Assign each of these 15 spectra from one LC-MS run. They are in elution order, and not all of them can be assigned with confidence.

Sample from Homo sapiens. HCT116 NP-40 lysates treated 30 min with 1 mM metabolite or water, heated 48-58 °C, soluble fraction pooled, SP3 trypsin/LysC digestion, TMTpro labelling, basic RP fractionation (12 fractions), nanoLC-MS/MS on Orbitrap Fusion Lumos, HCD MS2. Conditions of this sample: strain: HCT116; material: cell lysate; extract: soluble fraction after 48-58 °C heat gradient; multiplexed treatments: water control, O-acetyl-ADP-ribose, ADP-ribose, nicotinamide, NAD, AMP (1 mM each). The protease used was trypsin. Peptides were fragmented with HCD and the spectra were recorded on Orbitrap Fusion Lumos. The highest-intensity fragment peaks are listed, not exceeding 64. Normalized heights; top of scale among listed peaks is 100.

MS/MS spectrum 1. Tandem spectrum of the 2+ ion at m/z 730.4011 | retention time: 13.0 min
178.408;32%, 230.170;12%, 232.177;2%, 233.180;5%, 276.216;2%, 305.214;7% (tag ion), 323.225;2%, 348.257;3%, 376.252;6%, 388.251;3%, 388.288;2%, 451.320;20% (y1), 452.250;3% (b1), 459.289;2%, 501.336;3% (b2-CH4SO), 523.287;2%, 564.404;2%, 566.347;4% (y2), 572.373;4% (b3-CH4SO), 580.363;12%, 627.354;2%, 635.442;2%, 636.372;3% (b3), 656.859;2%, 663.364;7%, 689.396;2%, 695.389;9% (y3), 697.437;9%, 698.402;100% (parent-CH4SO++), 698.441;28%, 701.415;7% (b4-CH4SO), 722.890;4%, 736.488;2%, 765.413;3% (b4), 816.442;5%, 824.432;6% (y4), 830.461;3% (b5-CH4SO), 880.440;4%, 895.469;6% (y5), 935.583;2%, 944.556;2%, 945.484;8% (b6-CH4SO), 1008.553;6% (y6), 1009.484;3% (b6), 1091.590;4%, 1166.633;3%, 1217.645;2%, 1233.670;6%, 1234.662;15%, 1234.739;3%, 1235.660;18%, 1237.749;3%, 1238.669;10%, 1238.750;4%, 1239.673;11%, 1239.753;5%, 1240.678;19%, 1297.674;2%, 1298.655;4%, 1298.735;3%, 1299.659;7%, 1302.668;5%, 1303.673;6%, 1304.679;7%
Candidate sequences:
#1 [TMTpro]-M[Oxidation]LAEEDK[TMTpro] [90%]
Modified residues: a TMTpro tag on the N-terminus, oxidation on M1 and a TMTpro tag on K7; Elemental formula: C50[13C]14H108N10[15N]4O21S; Calculated mass: 1458.7885 Da; Mass error: -0.6 ppm; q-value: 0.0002

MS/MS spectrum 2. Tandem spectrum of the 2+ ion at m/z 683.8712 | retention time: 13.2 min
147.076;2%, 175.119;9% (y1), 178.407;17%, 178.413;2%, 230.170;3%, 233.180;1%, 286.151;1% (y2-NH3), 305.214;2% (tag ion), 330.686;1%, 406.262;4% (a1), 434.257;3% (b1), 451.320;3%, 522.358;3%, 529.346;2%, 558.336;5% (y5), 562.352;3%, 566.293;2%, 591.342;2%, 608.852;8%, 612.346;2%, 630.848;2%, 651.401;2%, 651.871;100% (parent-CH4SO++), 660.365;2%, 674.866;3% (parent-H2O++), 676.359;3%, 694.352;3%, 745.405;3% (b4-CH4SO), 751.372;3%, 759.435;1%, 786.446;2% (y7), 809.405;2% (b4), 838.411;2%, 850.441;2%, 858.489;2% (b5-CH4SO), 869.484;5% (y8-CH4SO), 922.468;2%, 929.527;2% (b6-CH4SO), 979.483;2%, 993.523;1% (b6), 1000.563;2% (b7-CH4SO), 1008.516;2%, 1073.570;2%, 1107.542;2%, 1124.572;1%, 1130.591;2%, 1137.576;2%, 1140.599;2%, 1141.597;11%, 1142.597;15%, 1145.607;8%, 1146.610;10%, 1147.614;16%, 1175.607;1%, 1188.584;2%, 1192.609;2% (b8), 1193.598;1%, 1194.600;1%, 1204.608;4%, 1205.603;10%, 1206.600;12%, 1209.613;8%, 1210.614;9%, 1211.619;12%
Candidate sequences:
#1 [TMTpro]-EM[Oxidation]VELAAQR [90%]
Modified residues: a TMTpro tag on the N-terminus and oxidation on M2; Elemental formula: C51[13C]7H100N14[15N]2O19S; Calculated mass: 1365.7247 Da; Mass error: +2.3 ppm; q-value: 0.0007

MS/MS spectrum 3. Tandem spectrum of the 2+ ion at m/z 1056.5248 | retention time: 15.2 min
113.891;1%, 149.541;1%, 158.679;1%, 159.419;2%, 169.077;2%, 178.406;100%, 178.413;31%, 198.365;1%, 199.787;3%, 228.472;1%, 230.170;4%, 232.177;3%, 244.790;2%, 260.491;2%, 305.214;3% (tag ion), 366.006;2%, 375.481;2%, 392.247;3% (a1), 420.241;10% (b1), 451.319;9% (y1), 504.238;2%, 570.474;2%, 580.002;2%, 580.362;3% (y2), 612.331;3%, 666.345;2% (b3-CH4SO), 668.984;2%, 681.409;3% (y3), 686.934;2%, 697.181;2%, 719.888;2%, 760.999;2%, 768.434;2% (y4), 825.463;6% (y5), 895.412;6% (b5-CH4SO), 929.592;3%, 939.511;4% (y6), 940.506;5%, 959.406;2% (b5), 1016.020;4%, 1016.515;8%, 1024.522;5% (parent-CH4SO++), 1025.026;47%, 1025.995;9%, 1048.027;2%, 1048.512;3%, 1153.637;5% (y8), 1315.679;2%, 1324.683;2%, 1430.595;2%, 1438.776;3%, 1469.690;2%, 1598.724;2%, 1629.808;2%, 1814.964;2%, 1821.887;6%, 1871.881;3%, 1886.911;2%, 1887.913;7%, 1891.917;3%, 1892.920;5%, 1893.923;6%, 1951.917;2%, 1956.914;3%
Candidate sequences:
#1 [TMTpro]-DM[Oxidation]YNDTLNGSTEK[TMTpro] [90%]
Modified residues: a TMTpro tag on the N-terminus, oxidation on M2 and a TMTpro tag on K13; Elemental formula: C76[13C]14H144N18[15N]4O33S; Calculated mass: 2111.0338 Da; Mass error: +0.6 ppm; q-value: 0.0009

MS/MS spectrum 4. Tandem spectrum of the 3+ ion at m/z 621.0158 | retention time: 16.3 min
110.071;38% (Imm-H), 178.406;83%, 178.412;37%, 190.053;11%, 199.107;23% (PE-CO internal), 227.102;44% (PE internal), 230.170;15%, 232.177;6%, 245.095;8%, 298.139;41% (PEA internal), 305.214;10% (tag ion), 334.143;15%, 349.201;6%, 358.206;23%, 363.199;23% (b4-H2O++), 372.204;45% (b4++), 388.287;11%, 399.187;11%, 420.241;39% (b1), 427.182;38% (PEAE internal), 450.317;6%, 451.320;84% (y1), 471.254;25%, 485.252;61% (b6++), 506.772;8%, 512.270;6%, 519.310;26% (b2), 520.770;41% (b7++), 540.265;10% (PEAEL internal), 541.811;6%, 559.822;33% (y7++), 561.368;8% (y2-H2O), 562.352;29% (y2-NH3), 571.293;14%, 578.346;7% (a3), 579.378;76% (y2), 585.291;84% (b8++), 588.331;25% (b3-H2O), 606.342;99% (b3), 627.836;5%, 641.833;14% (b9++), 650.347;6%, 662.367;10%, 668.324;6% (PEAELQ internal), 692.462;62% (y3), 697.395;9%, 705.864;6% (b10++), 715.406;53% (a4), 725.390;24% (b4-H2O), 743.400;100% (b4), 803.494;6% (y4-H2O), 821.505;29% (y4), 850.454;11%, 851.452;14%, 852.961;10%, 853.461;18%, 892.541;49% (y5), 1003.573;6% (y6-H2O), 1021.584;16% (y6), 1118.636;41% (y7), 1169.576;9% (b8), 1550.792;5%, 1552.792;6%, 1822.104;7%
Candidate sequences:
#1 [TMTpro]-DVSHPEAELQK[TMTpro] [99%]
Modified residues: a TMTpro tag on the N-terminus and a TMTpro tag on K11; Elemental formula: C69[13C]14H135N17[15N]4O26; Calculated mass: 1860.0238 Da; Mass error: +0.9 ppm; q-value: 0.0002

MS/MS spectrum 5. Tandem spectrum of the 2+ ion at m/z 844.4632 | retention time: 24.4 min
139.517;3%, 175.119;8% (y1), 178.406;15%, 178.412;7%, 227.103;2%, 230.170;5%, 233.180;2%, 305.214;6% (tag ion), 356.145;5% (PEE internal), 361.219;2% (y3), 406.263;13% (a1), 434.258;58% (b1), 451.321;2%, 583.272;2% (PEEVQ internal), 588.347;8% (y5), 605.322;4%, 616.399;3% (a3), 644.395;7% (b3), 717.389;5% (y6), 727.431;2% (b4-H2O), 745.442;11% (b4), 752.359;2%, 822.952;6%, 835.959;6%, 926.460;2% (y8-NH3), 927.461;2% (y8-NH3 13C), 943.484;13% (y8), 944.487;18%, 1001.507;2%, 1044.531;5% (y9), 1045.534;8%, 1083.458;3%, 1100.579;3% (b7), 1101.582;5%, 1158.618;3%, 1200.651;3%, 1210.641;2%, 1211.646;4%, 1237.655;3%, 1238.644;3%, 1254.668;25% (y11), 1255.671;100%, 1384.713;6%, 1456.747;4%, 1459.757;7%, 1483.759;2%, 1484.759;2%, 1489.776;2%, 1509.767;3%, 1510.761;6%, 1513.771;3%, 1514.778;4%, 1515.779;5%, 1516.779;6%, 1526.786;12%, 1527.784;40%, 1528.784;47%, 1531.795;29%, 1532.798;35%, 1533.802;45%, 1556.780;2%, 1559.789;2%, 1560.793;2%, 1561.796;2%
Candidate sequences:
#1 [TMTpro]-EPLTPEEVQSVR [99%]
Modified residues: a TMTpro tag on the N-terminus; Elemental formula: C67[13C]7H123N17[15N]2O25; Calculated mass: 1686.9113 Da; Mass error: +0.3 ppm; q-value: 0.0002

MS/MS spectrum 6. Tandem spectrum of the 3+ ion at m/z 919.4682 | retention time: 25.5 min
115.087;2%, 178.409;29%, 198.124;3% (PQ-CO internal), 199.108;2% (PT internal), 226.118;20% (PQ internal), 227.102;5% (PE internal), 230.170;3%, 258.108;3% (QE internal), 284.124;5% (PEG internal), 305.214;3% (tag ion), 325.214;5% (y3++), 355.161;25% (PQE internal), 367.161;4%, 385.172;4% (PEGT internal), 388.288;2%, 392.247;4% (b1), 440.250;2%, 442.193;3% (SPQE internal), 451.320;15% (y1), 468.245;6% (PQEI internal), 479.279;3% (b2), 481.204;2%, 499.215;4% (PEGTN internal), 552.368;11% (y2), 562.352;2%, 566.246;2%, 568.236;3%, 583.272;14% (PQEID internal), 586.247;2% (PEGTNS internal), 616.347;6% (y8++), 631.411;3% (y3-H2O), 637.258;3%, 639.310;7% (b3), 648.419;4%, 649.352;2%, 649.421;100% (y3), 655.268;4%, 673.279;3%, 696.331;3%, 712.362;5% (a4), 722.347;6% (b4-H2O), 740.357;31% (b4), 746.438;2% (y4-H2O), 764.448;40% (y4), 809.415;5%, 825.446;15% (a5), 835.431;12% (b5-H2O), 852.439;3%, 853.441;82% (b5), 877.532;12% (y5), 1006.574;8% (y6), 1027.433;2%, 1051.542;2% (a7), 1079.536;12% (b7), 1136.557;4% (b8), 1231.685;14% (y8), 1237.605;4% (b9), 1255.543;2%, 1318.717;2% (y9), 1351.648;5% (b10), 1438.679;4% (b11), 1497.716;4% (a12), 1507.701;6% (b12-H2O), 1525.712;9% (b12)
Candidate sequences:
#1 [TMTpro]-SSC[Carbamidomethyl]TLPEGTNSSPQEIDPTK[TMTpro] [99%]
Modified residues: a TMTpro tag on the N-terminus, carbamidomethylation on C3 and a TMTpro tag on K20; Elemental formula: C103[13C]14H192N26[15N]4O43S; Calculated mass: 2755.3831 Da; Mass error: -0.1 ppm; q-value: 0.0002

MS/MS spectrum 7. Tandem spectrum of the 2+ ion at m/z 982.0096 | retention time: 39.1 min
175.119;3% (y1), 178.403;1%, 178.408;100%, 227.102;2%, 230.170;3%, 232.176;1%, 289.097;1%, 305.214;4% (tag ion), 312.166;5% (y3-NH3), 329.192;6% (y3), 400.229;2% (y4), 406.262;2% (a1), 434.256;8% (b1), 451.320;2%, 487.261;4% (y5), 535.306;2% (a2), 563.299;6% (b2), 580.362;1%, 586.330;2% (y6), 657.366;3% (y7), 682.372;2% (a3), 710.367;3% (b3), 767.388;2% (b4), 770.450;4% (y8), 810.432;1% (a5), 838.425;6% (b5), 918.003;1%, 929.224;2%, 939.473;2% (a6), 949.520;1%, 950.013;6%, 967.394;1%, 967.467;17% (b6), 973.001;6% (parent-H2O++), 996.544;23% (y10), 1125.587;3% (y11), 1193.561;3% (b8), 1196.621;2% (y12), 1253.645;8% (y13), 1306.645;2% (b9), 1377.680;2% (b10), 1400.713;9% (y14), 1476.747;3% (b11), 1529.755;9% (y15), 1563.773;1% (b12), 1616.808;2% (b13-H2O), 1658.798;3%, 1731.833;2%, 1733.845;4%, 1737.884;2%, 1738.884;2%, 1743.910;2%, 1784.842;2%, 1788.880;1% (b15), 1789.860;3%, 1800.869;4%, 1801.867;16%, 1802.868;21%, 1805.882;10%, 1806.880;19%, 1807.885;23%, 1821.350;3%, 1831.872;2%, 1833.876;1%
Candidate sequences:
#1 [TMTpro]-EEFGAEPELAVSAPGR [99%]
Modified residues: a TMTpro tag on the N-terminus; Elemental formula: C80[13C]7H136N20[15N]2O29; Calculated mass: 1962.0019 Da; Mass error: +1.4 ppm; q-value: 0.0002

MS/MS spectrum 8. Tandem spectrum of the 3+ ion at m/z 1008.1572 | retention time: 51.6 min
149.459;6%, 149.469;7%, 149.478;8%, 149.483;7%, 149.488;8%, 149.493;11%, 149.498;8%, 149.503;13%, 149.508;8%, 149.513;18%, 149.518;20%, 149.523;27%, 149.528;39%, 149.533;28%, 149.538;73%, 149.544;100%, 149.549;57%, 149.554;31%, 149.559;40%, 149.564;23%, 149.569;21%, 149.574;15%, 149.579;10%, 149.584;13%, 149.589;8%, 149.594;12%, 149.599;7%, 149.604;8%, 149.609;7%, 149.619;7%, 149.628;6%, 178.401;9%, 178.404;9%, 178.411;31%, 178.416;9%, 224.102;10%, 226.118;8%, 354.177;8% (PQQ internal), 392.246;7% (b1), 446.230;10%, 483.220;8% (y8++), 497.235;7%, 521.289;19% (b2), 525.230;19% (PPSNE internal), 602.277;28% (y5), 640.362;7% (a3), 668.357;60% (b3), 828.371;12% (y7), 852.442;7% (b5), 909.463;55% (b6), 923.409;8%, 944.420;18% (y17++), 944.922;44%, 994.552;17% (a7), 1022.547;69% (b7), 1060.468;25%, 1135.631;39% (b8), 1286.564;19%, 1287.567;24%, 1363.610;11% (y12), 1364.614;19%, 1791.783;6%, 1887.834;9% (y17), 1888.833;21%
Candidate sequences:
#1 [TMTpro]-SEFPSGLIPPSNEPATEHPEPQQET [90%]
Modified residues: a TMTpro tag on the N-terminus; Elemental formula: C126[13C]7H201N31[15N]2O47; Calculated mass: 3021.4528 Da; Mass error: -1.0 ppm; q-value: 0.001

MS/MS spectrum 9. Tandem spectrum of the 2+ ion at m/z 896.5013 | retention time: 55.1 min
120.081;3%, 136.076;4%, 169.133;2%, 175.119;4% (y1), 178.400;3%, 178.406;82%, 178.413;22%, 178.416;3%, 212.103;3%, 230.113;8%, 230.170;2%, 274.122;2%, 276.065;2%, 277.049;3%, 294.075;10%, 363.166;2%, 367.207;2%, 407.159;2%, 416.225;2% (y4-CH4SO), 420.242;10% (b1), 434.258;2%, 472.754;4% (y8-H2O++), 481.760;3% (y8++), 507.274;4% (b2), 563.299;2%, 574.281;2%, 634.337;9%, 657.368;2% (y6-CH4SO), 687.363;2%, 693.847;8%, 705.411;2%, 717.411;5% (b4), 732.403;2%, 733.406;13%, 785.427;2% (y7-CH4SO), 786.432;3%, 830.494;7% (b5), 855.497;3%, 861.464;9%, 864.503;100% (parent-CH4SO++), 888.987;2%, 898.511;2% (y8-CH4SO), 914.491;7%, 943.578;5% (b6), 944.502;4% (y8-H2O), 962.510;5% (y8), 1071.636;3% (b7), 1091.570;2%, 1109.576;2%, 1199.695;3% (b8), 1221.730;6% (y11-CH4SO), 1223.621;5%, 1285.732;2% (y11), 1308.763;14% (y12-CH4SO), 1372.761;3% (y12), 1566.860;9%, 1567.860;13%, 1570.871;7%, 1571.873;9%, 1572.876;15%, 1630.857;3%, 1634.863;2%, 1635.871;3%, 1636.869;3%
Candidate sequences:
#1 [TMTpro]-DSPLLLQQISAM[Oxidation]R [90%]
Modified residues: a TMTpro tag on the N-terminus and oxidation on M12; Elemental formula: C71[13C]7H135N19[15N]2O24S; Calculated mass: 1790.9885 Da; Mass error: -0.3 ppm; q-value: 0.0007

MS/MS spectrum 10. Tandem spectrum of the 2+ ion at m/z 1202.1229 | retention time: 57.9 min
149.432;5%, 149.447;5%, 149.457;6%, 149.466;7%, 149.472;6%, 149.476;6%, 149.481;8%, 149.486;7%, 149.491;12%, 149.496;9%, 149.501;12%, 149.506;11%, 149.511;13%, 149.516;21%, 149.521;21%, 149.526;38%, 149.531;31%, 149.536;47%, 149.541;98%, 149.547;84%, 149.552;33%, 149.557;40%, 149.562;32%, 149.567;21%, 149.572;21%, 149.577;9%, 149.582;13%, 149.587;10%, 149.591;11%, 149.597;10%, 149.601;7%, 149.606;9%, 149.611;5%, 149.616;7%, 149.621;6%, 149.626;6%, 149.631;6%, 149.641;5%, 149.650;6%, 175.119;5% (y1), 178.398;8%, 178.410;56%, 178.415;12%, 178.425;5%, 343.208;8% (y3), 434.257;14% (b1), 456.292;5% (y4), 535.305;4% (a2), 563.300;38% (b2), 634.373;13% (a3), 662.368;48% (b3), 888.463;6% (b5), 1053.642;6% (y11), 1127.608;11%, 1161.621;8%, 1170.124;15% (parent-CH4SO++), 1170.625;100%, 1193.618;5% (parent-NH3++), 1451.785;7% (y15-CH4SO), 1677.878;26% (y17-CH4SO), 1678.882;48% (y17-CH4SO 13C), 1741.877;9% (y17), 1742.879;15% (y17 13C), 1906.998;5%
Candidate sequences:
#1 [TMTpro]-EEVPEGM[Oxidation]EEAAVASVVLPAR [90%]
Modified residues: a TMTpro tag on the N-terminus and oxidation on M7; Elemental formula: C97[13C]7H172N24[15N]2O36S; Calculated mass: 2402.2324 Da; Mass error: -0.5 ppm; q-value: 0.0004

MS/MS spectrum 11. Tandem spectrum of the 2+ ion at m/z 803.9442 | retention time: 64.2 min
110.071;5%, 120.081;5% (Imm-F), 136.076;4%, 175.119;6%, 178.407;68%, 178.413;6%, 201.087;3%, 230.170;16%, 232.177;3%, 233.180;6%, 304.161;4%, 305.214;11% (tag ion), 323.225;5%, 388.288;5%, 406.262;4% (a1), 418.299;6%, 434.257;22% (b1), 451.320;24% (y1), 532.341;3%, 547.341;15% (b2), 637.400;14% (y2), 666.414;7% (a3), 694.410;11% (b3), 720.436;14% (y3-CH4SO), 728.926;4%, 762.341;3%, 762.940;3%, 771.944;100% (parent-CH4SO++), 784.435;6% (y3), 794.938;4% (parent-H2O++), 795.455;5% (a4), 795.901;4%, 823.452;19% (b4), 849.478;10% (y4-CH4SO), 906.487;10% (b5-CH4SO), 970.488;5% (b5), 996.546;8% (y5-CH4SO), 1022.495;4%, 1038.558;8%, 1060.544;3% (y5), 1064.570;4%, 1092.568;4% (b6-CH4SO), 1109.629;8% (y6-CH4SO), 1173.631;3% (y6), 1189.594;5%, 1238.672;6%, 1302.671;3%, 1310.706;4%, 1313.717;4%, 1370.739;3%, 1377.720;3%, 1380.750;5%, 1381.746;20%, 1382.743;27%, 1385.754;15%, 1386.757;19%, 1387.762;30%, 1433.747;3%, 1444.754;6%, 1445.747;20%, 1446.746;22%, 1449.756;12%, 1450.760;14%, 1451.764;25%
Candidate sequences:
#1 [TMTpro]-ELFEM[Oxidation]WK[TMTpro] [99%]
Modified residues: a TMTpro tag on the N-terminus, oxidation on M5 and a TMTpro tag on K7; Elemental formula: C63[13C]14H117N11[15N]4O19S; Calculated mass: 1605.8722 Da; Mass error: +1.0 ppm; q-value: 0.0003

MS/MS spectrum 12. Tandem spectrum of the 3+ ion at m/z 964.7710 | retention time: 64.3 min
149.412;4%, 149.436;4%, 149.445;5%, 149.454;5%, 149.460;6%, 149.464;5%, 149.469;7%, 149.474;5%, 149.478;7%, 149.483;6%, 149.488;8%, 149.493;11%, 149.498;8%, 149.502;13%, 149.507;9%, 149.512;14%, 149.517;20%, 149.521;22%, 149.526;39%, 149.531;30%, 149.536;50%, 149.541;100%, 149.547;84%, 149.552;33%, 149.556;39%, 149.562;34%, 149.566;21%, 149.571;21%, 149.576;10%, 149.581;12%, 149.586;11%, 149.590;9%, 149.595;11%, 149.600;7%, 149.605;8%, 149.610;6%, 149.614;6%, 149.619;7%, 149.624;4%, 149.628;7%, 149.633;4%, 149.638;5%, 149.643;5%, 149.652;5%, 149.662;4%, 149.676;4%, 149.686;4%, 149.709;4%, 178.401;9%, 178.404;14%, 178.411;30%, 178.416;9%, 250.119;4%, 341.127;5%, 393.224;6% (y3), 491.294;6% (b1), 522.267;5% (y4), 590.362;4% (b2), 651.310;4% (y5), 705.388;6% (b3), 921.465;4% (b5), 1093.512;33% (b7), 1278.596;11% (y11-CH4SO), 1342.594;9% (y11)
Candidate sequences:
#1 [TMTpro]-WVDSEGDPC[Carbamidomethyl]TVSSQM[Oxidation]ELEEAFR [90%]
Modified residues: a TMTpro tag on the N-terminus, carbamidomethylation on C9 and oxidation on M15; Elemental formula: C116[13C]7H187N29[15N]2O45S2; Calculated mass: 2891.2914 Da; Mass error: -0.1 ppm; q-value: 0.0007

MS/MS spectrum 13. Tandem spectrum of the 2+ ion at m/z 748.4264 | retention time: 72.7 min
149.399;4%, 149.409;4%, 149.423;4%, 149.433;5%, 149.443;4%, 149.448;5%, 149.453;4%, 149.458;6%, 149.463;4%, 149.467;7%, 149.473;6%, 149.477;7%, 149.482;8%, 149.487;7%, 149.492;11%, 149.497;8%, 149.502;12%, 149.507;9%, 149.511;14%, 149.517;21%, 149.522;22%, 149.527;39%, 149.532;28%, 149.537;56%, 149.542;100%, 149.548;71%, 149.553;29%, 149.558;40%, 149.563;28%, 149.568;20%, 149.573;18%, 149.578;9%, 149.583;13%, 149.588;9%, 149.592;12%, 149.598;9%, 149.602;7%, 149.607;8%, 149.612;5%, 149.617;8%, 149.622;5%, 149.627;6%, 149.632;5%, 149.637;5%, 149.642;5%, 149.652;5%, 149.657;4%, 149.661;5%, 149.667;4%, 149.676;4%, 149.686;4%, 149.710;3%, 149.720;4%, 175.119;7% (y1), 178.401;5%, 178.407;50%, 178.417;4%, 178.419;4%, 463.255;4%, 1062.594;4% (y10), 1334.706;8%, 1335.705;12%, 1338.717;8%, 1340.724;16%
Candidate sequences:
#1 [TMTpro]-EAVAFLLGTDR [60%]

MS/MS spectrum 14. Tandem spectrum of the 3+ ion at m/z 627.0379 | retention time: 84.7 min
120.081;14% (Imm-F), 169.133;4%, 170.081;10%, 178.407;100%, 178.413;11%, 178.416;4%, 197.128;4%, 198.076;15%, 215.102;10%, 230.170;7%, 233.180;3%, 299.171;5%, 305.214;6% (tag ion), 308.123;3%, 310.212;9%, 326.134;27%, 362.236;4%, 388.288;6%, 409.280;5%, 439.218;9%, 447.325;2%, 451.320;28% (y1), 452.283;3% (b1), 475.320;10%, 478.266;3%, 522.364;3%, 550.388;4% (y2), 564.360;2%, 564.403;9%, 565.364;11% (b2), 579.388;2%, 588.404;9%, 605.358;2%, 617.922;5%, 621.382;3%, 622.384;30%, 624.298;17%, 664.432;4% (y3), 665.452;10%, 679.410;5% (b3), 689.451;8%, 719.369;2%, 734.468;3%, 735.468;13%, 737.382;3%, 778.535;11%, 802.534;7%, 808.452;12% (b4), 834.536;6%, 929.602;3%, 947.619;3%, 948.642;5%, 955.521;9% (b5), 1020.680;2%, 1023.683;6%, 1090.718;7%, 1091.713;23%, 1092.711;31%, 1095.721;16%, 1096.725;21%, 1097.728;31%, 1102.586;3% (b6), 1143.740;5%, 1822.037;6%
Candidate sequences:
#1 [TMTpro]-FLNEFFLNVK[TMTpro] [90%]
Modified residues: a TMTpro tag on the N-terminus and a TMTpro tag on K10; Elemental formula: C79[13C]14H141N15[15N]4O21; Calculated mass: 1878.0901 Da; Mass error: +1.0 ppm; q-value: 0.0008

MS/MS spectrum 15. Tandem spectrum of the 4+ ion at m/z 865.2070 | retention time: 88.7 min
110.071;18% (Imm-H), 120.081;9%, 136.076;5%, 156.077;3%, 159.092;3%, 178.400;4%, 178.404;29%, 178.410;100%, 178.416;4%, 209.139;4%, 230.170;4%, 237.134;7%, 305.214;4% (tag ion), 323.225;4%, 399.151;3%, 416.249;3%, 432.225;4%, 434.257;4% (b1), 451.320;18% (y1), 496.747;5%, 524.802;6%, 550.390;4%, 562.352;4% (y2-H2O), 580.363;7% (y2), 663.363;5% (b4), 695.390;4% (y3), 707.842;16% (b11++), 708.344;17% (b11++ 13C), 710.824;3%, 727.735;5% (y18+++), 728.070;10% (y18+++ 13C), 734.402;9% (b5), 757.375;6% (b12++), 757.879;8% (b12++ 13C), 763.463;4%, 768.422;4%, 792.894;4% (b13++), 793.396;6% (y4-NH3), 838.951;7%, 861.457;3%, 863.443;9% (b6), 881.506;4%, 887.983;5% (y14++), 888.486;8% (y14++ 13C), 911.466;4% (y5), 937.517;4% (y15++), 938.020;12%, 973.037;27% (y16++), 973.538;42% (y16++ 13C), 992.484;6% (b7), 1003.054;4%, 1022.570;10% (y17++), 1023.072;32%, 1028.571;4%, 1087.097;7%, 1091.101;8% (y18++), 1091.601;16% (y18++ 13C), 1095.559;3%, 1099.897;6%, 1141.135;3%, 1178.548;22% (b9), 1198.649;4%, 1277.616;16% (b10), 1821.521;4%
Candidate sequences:
#1 [TMTpro]-EASAAEEADVHVAVVVRPGNAGLTDDEK[TMTpro] [99%]
Modified residues: a TMTpro tag on the N-terminus and a TMTpro tag on K28; Elemental formula: C135[13C]14H243N37[15N]4O52; Calculated mass: 3456.7982 Da; Mass error: +0.2 ppm; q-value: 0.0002